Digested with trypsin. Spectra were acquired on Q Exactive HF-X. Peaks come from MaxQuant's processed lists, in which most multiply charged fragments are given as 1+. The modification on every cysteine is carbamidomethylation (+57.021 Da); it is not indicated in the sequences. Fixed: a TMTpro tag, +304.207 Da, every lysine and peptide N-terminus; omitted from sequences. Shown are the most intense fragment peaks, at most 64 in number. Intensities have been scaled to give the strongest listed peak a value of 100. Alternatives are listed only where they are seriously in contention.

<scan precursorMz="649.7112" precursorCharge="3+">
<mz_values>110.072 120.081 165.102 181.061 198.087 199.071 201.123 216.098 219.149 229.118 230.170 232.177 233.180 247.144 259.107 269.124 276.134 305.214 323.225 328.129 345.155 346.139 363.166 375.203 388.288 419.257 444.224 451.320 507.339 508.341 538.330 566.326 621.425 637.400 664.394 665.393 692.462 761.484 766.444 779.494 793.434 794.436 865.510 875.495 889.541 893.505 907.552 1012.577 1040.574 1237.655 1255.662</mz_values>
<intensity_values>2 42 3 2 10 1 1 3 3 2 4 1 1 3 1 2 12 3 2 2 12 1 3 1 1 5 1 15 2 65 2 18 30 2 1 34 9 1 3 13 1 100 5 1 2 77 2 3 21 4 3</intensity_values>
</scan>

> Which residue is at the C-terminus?
That is lysine (K).

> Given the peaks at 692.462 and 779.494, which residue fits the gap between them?
Gap 87.032: serine (S), residue mass 87.032.

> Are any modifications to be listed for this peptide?
Negative.

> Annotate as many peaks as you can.
* 451.32 = y1 +K
* 508.34 = y2 +G
* 621.43 = y3 +L
* 692.46 = y4 +A
* 779.49 = y5 +S
* 907.55 = y6 +Q
* 419.26 = b1 +N
* 566.33 = b2 +F
* 665.39 = b3 +V
* 794.44 = b4 +E
* 893.51 = b5 +V
* 1040.57 = b6 +F
* 1255.66 = b8 +QS
* 761.48 = y5-H2O
* 889.54 = y6-H2O
* 875.50 = b5-H2O
* 1237.66 = b8-H2O
* 538.33 = a2
* 637.40 = a3
* 766.44 = a4
* 865.51 = a5
* 1012.58 = a6
* 198.09 = int(QS-H2O)
* 201.12 = int(VE-CO)
* 216.10 = int(QS)
* 219.15 = int(FV-CO)
* 229.12 = int(VE)
* 247.14 = int(FV)
* 276.13 = int(FQ)
* 345.16 = int(FQS-H2O)
* 363.17 = int(FQS)
* 375.20 = int(VFQ)
* 120.08 = Imm-F
* 305.21 = whole tag

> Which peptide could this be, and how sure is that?
1. NFVEVFQSALGK (very high)

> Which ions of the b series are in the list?
b1, b2, b3, b4, b5, b6 and b8.

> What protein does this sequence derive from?
Sushi, von Willebrand factor type A, EGF and pentraxin domain-containing protein 1 isoform X1 (LOC103065271, A0A9F5N5X3), residues 584 to 595.

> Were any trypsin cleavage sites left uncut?
No.